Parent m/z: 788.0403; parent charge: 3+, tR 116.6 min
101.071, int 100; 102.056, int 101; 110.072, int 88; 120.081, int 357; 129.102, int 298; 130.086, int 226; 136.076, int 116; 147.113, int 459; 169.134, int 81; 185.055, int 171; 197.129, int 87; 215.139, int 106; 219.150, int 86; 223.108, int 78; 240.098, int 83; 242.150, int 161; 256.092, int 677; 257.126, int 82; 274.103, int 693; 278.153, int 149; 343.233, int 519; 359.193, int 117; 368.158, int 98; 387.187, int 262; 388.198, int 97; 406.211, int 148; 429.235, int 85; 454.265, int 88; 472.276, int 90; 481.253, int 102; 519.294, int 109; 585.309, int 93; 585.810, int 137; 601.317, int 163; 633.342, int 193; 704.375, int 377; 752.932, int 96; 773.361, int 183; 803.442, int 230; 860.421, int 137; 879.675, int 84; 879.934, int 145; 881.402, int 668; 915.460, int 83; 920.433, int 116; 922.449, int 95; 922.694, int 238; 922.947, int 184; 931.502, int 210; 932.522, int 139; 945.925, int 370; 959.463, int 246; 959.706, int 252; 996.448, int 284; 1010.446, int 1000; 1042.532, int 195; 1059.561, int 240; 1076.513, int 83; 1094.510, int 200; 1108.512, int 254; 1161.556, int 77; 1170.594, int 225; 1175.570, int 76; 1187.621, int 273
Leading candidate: TNERRGFC[+57.0215]FITYTDEEPVK
How sure: fairly high
Lower-ranked matches: none in contention
Formula: C103H156N28O34S
Theoretical neutral mass: 2361.1059 Da
Matched intensity: 37%
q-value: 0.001
Protein match: Heterogeneous nuclear ribonucleoprotein D-like (HNRNPDL, O14979)
Organism: Homo sapiens
Residues whose order the peaks leave open: T1-Y12, T13-D14, P17-V18
Marked peaks: 102.06 Imm-E; 120.08 Imm-F; 129.10 y1-H2O; 130.09 y1-NH3; 136.08 Imm-Y; 147.11 y1; 343.23 y3; 454.27 y4-H2O; 472.28 y4; 601.32 y5; 773.36 b12(2+); 881.40 b14(2+); 945.93 b15(2+); 1010.45 b16(2+); 1108.51 b18(2+)

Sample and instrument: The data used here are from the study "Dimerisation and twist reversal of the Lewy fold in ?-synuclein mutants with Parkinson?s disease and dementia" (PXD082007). Species: Homo sapiens. Recorded for this sample: material: brain; extract: sarkosyl-insoluble fraction; method: label-free LC-MS/MS, Q Exactive Plus. The proteins were cleaved with trypsin. The fragmentation method was HCD.